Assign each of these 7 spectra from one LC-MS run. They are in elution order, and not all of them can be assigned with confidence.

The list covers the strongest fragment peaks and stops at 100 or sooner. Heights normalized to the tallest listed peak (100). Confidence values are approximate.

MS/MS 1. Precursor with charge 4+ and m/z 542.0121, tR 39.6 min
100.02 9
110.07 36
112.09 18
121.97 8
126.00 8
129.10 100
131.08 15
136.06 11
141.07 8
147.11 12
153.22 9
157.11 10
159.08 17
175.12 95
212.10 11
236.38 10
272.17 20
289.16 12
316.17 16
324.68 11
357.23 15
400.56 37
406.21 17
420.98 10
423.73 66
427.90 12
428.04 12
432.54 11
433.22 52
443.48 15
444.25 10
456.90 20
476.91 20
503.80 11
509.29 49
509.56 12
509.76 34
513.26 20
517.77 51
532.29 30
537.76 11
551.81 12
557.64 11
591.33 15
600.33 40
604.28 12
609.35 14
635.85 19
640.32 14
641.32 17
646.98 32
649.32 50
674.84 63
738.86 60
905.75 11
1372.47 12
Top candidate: KKS[Phospho]QHGAGSSVGDASRPPYR
Probability: 90%
Calculated mass: 2164.0175 Da; Precursor mass error: +0.8 ppm; Protein match: Breakpoint cluster region protein (BCR, P11274); Taxon: Homo sapiens; Residues the ladder does not order: S3-H5, G6-A7, G8-V11, G12-D13, A14-R16, P17-Y19
Assignments: 110.07 H immonium; 112.09 R-NH3 immonium; 129.10 b2++; 157.11 y1-H2O+; 175.12 y1+; 324.68 b6-H3PO4++; 423.73 y7++; 509.76 y9++; 532.29 y4+; 537.76 precursor-NH3++++; 591.33 b5-H3PO4+; 674.84 y13++; 738.86 y15++

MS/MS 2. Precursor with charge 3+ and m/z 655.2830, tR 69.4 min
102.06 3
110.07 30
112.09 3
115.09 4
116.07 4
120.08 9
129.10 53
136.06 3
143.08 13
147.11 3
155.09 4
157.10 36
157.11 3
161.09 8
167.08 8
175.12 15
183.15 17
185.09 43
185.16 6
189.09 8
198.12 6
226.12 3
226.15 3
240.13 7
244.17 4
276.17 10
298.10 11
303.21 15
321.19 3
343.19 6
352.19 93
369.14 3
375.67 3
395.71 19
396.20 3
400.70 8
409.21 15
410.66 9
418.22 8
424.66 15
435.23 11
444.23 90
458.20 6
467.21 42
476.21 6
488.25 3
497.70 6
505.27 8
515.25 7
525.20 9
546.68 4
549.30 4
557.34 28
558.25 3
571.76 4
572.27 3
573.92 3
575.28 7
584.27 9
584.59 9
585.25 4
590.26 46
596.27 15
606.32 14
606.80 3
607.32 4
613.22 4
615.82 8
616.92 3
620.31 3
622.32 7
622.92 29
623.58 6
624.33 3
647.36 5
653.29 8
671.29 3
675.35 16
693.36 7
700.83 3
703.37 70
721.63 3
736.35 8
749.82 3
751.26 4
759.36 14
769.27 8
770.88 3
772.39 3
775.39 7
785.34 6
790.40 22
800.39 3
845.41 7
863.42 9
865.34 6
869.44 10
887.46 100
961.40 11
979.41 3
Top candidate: TSS[Phospho]KESS[Phospho]PIPSPTSDRK
Probability: 45%
Alternative assignments: TSS[Phospho]KES[Phospho]SPIPSPTSDRK (prob. 30%); TSSKES[Phospho]S[Phospho]PIPSPTSDRK (prob. 10%); TS[Phospho]SKESS[Phospho]PIPSPTSDRK (prob. 5%)
Protein match: Spectrin beta chain, non-erythrocytic 1 (SPTBN1, Q01082); Taxon: Homo sapiens
Assignments for the first candidate: 102.06 E immonium; 112.09 R-NH3 immonium; 129.10 y1-H2O+; 147.11 y1+; 157.10 internal PS-CO; 161.09 a2+; 167.08 internal PS-H2O; 185.09 internal PS; 189.09 b2+; 303.21 y2+; 343.19 y6-H2O++; 352.19 y6++; 395.71 y7++; 435.23 y8-H2O++; 444.23 y8++; 488.25 y4-NH3+; 505.27 y4+; 515.25 b5-H3PO4+; 549.30 y10++; 585.25 internal PSPTSD; 606.32 y5+; 613.22 b5+; 703.37 y6+; 769.27 b7-H3PO4+; 772.39 y7-H2O+; 790.40 y7+; 869.44 y8-H2O+; 887.46 y8+; 979.41 b9-H3PO4+

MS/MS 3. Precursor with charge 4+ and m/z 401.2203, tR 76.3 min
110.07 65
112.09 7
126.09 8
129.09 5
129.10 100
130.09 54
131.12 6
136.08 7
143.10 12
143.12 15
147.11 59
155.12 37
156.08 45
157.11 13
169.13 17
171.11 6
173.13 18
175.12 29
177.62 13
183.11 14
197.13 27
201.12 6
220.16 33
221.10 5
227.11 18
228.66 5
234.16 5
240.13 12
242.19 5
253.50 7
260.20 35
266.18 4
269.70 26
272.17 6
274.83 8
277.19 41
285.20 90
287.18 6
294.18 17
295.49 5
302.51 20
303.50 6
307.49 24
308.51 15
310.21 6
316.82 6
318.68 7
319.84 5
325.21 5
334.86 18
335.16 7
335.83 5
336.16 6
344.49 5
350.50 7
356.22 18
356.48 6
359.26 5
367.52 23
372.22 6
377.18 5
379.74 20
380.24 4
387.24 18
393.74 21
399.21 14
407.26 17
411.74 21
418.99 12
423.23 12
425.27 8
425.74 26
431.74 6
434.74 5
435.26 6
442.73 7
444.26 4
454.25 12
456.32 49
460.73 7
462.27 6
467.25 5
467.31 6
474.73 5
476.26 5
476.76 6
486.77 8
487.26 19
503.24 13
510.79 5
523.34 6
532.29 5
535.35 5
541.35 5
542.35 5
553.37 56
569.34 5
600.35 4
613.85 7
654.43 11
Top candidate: RKS[Phospho]LVM[Oxidation]HTPPVLK
Probability: 98%
Calculated mass: 1600.8524 Da; Precursor mass error: -0.2 ppm; Protein match: Proliferation marker protein Ki-67 (MKI67, P46013); Taxon: Homo sapiens; Residues the ladder does not order: R1-K2, S3-H7
Assignments: 110.07 H immonium; 112.09 R-NH3 immonium; 129.10 y1-H2O+; 130.09 y1-NH3+; 143.10 b2++; 147.11 y1+; 177.62 b3-H3PO4++; 228.66 y4++; 234.16 b4-H3PO4++; 242.19 y2-H2O+; 260.20 y2+; 277.19 y5++; 285.20 b2+; 294.18 internal PPV; 310.21 internal PVL; 316.82 b7+++; 350.50 b8+++; 359.26 y3+; 387.24 y7-H2O++; 407.26 internal PPVL; 425.74 b7-H3PO4++; 456.32 y4+; 467.31 b4-H3PO4+; 474.73 b7++; 476.26 b8-H3PO4++; 553.37 y5+

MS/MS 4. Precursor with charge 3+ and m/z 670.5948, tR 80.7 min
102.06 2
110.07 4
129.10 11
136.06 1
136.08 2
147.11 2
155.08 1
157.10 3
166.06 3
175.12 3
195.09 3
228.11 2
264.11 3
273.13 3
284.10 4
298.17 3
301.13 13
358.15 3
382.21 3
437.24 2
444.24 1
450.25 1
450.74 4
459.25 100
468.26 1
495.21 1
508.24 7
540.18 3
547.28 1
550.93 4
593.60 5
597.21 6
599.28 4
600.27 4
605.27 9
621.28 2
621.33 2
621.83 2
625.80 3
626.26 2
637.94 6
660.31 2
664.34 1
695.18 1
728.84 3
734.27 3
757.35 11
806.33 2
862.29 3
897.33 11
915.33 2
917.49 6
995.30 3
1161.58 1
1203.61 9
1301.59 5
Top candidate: YHGHS[Phospho]MSDPGVS[Phospho]YRTR
Probability: 70%
Alternative assignments: YHGHSMS[Phospho]DPGVS[Phospho]YRTR (prob. 15%); YHGHS[Phospho]MSDPGVSYRT[Phospho]R (prob. 10%)
Assignments for the first candidate: 110.07 H immonium; 129.10 internal GV-CO; 136.08 Y immonium; 155.08 internal PG; 157.10 internal GV; 175.12 y1+; 195.09 internal HG; 273.13 a2+; 298.17 y4++; 301.13 b2+; 358.15 b3+; 382.21 y6-H3PO4++; 459.25 y8-H3PO4++; 495.21 b4+; 508.24 y8++; 625.80 y11-H3PO4++; 637.94 precursor-H3PO4+++; 806.33 y14-H3PO4++; 897.33 b8-H3PO4+; 917.49 y8-H3PO4+; 995.30 b8+

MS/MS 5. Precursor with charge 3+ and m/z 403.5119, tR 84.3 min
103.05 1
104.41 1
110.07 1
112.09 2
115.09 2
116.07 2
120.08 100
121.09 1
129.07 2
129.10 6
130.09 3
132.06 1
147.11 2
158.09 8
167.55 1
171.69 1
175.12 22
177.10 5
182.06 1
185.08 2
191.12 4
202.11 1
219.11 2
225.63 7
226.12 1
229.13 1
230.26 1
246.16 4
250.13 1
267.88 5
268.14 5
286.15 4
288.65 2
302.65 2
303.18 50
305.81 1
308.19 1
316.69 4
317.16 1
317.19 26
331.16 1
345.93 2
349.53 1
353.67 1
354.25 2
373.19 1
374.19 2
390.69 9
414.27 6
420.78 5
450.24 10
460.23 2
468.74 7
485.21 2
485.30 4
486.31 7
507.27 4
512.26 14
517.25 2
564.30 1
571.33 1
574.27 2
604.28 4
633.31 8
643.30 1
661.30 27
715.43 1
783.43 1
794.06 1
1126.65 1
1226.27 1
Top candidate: SSRFS[Phospho]GGFGAR
Probability: 98%
Calculated mass: 1207.5135 Da; Precursor mass error: +0.3 ppm; Protein match: ATP-dependent RNA helicase DDX3X (DDX3X, O00571); Taxon: Homo sapiens; Residues the ladder does not order: S1-G6
Assignments: 112.09 R-NH3 immonium; 120.08 F immonium; 129.07 internal GA; 158.09 y1-NH3+; 175.12 y1+; 225.63 y4++; 229.13 y2-NH3+; 246.16 y2+; 286.15 y3-NH3+; 302.65 b6-H3PO4++; 303.18 y3+; 317.16 y7-H3PO4++; 331.16 b7-H3PO4++; 390.69 y8-H3PO4++; 450.24 y4+; 460.23 b4-H2O+; 468.74 y9-H3PO4++; 507.27 y5+; 512.26 y10-H3PO4++; 604.28 b6-H3PO4+; 633.31 y7-H3PO4+; 661.30 b7-H3PO4+

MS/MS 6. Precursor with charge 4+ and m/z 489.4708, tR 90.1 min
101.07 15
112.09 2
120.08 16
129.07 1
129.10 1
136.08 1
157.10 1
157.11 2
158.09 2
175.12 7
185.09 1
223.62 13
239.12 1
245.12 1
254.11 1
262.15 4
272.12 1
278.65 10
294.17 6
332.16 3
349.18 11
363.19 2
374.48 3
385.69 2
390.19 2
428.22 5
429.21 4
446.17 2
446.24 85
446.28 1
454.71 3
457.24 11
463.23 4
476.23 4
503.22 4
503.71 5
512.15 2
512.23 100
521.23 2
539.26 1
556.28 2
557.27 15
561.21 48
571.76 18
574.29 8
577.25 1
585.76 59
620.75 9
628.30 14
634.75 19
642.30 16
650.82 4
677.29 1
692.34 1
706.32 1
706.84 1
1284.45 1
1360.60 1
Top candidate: RHS[Phospho]MREEDFIQPSSR
Probability: 99%
Calculated mass: 1953.8517 Da; Precursor mass error: +1.2 ppm; Protein match: Protein-tyrosine kinase 2-beta (PTK2B, Q14289); Taxon: Homo sapiens; Residues the ladder does not order: R1-H2, S3-D8
Assignments: 101.07 Q immonium; 112.09 R-NH3 immonium; 120.08 F immonium; 157.10 internal PS-CO; 157.11 y1-H2O+; 158.09 y1-NH3+; 175.12 y1+; 185.09 internal PS; 223.62 y4++; 245.12 y2-NH3+; 262.15 y2+; 278.65 y5-H2O++; 294.17 b2+; 332.16 y3-NH3+; 349.18 y3+; 363.19 b3-H3PO4+; 374.48 b8+++; 390.19 b6-H3PO4++; 428.22 y4-H2O+; 429.21 y4-NH3+; 446.24 y4+; 454.71 b7-H3PO4++; 512.23 b8-H3PO4++; 556.28 y5-H2O+; 557.27 y5-NH3+; 561.21 b8++; 574.29 y5+; 585.76 b9-H3PO4++; 634.75 b9++; 642.30 b10-H3PO4++

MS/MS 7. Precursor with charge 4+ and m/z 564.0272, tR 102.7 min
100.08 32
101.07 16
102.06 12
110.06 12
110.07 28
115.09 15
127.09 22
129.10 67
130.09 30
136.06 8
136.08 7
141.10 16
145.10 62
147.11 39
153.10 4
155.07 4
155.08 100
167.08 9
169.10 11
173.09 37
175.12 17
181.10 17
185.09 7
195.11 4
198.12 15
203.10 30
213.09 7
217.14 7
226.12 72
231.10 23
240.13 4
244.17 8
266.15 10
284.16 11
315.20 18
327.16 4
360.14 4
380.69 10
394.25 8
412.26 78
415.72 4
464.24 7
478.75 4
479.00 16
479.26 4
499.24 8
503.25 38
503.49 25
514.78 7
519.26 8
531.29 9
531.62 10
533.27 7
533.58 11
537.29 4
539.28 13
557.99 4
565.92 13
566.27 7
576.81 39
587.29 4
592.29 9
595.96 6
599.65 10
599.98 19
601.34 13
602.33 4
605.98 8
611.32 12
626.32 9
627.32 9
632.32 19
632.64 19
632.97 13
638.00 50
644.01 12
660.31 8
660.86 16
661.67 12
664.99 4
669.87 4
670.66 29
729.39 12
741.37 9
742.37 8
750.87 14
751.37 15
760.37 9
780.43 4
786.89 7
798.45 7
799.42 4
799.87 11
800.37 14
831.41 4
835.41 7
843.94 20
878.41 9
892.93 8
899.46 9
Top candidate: ATAPQTQHVS[Phospho]PMRQVEPPAK
Probability: 99%
Calculated mass: 2252.0773 Da; Precursor mass error: +1.1 ppm; Protein match: Elongation factor 1-delta (EEF1D, P29692); Taxon: Homo sapiens; Residues the ladder does not order: A1-T2, P4-Q5, T6-H8, P11-E16, P18-A19
Assignments: 101.07 Q immonium; 102.06 E immonium; 110.07 H immonium; 129.10 y1-H2O+; 130.09 y1-NH3+; 145.10 a2+; 147.11 y1+; 155.08 b2-H2O+; 173.09 b2+; 226.12 b3-H2O+; 266.15 internal PPA; 315.20 y3+; 327.16 internal PQT; 394.25 y4-H2O+; 412.26 y4+; 503.25 y17++++; 503.49 y17++++ M+1; 576.81 y10++; 611.32 y11-H3PO4++; 660.31 y11++; 660.86 y12-H3PO4++; 670.66 y17+++; 729.39 y13-H3PO4++; 741.37 internal PMRQVE; 835.41 b8+; 843.94 y15-H3PO4++; 892.93 y15++

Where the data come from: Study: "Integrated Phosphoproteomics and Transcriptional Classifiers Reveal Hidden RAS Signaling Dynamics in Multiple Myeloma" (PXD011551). The sample derives from Homo sapiens. Experimental condition: health: multiple myeloma; strain: MM.1S; extract: phosphopeptide enrichment (Fe3+-IMAC). Proteins were proteolysed with trypsin. Instrument: Q Exactive Plus, HCD.